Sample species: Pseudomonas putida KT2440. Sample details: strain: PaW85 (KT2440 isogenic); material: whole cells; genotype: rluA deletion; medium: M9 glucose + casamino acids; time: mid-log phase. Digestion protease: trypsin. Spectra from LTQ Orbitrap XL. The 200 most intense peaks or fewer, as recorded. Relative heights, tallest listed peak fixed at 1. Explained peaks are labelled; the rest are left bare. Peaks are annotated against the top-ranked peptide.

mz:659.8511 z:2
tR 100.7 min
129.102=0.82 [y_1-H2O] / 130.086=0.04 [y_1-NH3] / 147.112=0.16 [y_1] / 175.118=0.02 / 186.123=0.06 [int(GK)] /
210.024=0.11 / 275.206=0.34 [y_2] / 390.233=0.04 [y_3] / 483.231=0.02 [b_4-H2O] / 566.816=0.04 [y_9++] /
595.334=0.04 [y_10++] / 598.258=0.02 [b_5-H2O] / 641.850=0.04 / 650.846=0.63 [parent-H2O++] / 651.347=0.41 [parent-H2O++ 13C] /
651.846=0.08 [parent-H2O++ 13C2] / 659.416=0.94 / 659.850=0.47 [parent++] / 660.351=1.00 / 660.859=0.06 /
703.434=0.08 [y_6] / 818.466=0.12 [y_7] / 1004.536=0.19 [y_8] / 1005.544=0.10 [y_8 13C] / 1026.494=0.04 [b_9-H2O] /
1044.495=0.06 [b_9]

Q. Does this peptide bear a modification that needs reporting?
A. Modifications to report: none.

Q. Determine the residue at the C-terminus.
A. Lysine [K].

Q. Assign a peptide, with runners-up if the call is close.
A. EGKWDSLLDKK [confident, 99%]